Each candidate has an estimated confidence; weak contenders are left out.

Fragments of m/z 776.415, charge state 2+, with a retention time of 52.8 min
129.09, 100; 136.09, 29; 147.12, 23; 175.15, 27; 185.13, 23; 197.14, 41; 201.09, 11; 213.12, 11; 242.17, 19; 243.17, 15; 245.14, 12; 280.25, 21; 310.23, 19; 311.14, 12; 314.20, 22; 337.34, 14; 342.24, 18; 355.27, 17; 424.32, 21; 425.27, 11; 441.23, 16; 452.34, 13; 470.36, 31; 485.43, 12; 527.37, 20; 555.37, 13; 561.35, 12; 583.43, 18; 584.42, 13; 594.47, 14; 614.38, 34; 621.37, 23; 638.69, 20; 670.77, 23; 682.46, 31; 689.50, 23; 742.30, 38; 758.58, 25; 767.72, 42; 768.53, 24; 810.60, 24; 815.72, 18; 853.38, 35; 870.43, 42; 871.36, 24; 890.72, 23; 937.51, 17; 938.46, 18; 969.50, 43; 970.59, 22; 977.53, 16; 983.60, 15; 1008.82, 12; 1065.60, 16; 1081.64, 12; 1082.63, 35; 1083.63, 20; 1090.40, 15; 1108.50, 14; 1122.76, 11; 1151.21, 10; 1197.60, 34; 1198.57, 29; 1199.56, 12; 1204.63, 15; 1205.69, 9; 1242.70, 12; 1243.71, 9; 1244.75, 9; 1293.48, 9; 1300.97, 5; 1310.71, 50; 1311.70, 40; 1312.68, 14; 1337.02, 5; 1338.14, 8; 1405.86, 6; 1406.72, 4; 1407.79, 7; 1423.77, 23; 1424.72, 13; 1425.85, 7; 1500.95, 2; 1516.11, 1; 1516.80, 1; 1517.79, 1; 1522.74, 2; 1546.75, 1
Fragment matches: 147.12 [y(1) +K]; 310.23 [y(2) +Y]; 424.32 [y(3) +N]; 527.37 [y(4) +C]; 614.38 [y(5) +S]; 742.30 [y(6) +Q]; 870.43 [y(7) +Q]; 969.50 [y(8) +V]; 485.43 [y(8)²⁺]; 1082.63 [y(9) +L]; 1197.60 [y(10) +D]; 1310.71 [y(11) +L]; 1423.77 [y(12) +L]; 242.17 [b(2) +KL]; 355.27 [b(3) +L]; 470.36 [b(4) +D]; 583.43 [b(5) +L]; 682.46 [b(6) +V]; 810.60 [b(7) +Q]; 1242.70 [b(11)]; 129.09 [y(1)-H2O]; 853.38 [y(7)-NH3]; 1065.60 [y(9)-NH3]; 337.34 [b(3)-H2O]; 452.34 [b(4)-H2O]; 555.37 [a(5)]; 767.72 [prec-H2O²⁺]; 136.09 [immonium Y]; 871.36 [y(7) isotope]; 970.59 [y(8) isotope]; 1083.63 [y(9) isotope]; 1198.57 [y(10) isotope]; 1243.71 [b(11) isotope]; 1311.70 [y(11) isotope]; 1424.72 [y(12) isotope]
Proposed peptide: KLLDLVQQSCNYK (99%)
Mods: none
Chemical formula: C68H114N18O21S
Matched intensity: 57%
Bond coverage: 12 of 12
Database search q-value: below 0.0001
Protein match: NHP2-like protein 1 (SNU13, P55769)
Species: Homo sapiens
Neutral mass: 1550.815 Da
Stretches of unproven order: none

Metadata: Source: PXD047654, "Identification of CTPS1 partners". Sample from Homo sapiens. The proteins underwent trypsin digestion. Tandem mass spectra were obtained on Orbitrap Fusion by means of HCD fragmentation. Fragments were measured at unit resolution, so match them within 0.5 m/z.